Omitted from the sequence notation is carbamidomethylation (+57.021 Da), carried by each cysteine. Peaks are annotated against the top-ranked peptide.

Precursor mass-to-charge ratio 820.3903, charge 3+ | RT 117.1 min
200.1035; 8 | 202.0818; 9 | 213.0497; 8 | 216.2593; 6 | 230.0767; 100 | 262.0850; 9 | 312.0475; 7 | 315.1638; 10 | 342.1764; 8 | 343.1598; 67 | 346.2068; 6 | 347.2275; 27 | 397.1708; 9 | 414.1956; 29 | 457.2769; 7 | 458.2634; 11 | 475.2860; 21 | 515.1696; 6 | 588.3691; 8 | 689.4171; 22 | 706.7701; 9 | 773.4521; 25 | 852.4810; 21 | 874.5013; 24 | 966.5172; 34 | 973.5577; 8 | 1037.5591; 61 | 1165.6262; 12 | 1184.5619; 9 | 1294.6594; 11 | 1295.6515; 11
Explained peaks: {"y3 +SLK": 347.2275, "y4 +Q": 475.2860, "y5 +I": 588.3691, "y6 +T": 689.4171, "y7 +Y": 852.4810, "y8 +N": 966.5172, "y9 +A": 1037.5591, "y10 +Q": 1165.6262, "y11 +E": 1294.6594, "b2 +DN": 230.0767, "b3 +L": 343.1598, "b4 +A": 414.1956, "y4-H2O": 457.2769, "y4-NH3": 458.2634, "b2-NH3": 213.0497, "b4-NH3": 397.1708, "a2": 202.0818, "a3": 315.1638, "internal AQ": 200.1035, "internal NM[Oxidation]": 262.0850, "y11 isotope": 1295.6515}
Candidate sequences:
  DNLAQQSFNM[Oxidation]EQANYTIQSLK (prob. 99%)
Molecular formula: C104H163N29O38S; Theoretical neutral mass: 2458.1435 Da; Precursor mass error: +2.3 ppm; Cleavages seen: 12 of 20; Measured neutral mass: 2458.149 Da; Residues the ladder does not order: D1-N2, Q5-M10, S19-K21

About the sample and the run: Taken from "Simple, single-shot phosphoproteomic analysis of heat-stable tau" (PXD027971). The study's record names Macaca mulatta and Rattus norvegicus. Heat-stable (boiled, high salt, beta-mercaptoethanol) brain lysate; DTT or TCEP reduction, iodoacetamide alkylation, trypsin digestion, C18 desalting; total or TiO2-enriched phosphopeptides; nanoAcquity C18 140 min gradient, Q Exactive Plus, top-20 DDA HCD. The protease here was trypsin.